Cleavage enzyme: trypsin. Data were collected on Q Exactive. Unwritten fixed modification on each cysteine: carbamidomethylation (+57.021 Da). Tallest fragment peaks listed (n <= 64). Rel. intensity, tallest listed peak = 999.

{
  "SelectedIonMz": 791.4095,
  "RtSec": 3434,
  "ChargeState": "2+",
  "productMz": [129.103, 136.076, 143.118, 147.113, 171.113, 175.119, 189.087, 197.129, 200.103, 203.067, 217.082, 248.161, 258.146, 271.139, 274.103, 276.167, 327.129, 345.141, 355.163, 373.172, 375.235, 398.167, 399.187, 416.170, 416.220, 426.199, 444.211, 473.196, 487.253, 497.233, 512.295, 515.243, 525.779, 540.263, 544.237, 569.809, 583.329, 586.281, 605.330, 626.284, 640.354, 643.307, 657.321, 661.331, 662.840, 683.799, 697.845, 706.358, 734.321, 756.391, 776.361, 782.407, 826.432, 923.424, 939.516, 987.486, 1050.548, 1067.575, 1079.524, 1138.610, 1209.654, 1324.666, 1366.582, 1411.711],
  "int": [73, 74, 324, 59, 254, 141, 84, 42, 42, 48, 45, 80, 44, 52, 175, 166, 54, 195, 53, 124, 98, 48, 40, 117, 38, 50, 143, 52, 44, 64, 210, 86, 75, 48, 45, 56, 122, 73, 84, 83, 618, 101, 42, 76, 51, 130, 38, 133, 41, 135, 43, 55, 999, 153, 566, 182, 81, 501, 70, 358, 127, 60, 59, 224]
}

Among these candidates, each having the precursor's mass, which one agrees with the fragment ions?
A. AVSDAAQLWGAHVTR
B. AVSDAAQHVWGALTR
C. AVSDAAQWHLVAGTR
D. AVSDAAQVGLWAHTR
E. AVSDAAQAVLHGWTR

A = AVSDAAQLWGAHVTR.

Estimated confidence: almost certain, 99%
Matched peaks:
- 175.119: y1
- 276.167: y2
- 375.235: y3
- 512.295: y4
- 583.329: y5
- 640.354: y6
- 826.432: y7
- 939.516: y8
- 1067.575: y9
- 1138.610: y10
- 569.809: y10++
- 1209.654: y11
- 605.330: y11++
- 1324.666: y12
- 662.840: y12++
- 1411.711: y13
- 706.358: y13++
- 171.113: b2
- 258.146: b3
- 373.172: b4
- 444.211: b5
- 515.243: b6
- 643.307: b7
- 756.391: b8
- 1050.548: y9-NH3
- 525.779: y9-NH3++
- 697.845: y13-NH3++
- 355.163: b4-H2O
- 426.199: b5-H2O
- 497.233: b6-H2O
- 626.284: b7-NH3
- 143.118: a2
- 487.253: a6
- 782.407: p-H2O++
- 200.103: AQ internal
- 203.067: SD internal
- 271.139: AAQ internal
- 274.103: SDA internal
- 345.141: SDAA internal